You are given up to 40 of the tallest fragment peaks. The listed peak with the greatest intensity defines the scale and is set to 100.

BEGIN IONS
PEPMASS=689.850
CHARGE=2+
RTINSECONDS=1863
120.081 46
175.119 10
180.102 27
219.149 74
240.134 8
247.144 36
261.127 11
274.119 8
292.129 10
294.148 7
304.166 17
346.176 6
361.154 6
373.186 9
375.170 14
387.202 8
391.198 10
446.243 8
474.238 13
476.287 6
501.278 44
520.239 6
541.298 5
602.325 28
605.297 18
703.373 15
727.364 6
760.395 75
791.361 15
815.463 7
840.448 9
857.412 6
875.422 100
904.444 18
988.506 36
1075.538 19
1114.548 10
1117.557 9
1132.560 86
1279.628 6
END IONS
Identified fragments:
175.119: y1+
501.278: y5+
602.325: y6+
703.373: y7+
760.395: y8+
875.422: y9+
988.506: y10+
1075.538: y11+
1132.560: y12+
1279.628: y13+
247.144: b2+
304.166: b3+
391.198: b4+
387.202: y4-NH3+
857.412: y9-H2O+
1114.548: y12-H2O+
373.186: b4-H2O+
219.149: a2+
274.119: int(FGS-H2O)
292.129: int(FGS)
120.081: immonium F
Candidates, best first:
1. VFGSLDGTTPASAR	0.99
Modifications: none
Chemical formula: C59H95N17O21
Explained intensity: 77%
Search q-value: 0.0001
Source protein: Transaldolase (tal, A0AB37X7A9)
Measured neutral mass: 1377.685 Da
Order taken from the database: P10-A13
Looks chimeric with: IM(ox)NVLGEPVDM(ox)K, 2+, precursor 689.34. Ions: b2+ 261.127, y2+ 294.148, b3+ 375.170, b4+ 474.238, y5+ 605.297, y7+ 791.361, y8+ 904.444, y10+ 1117.557

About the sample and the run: The digesting enzyme was trypsin. Spectra were recorded on Orbitrap Exploris 480 using HCD fragmentation.